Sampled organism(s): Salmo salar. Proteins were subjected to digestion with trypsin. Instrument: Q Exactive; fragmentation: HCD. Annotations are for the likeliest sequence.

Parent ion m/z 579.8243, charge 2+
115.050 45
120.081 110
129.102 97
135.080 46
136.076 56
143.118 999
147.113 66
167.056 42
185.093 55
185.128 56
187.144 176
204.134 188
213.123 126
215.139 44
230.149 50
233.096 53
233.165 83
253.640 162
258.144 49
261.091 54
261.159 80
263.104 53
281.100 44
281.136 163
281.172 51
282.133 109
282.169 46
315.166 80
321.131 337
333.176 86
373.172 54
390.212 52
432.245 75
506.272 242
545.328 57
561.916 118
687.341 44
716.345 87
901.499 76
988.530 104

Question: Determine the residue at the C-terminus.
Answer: Lysine, i.e. K.

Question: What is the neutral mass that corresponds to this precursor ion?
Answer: Applying (m/z − 1.00728) × 2 yields 1157.634 Da.

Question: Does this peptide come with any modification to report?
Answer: Yes, it is modified: carbamidomethylation on the N-terminus.

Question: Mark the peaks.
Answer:
ion	m/z
y1-H2O	129.102
a1	143.118
y1	147.113
y2	204.134
a2	230.149
b2	258.144
y3-H2O	315.166
y3	333.176
b3	373.172
y4	432.245
y5	545.328
y8	901.499
y9	988.530

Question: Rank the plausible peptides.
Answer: (+57.02)-LSDLQLVEGK
Certainty: 0.85
Also possible: none in contention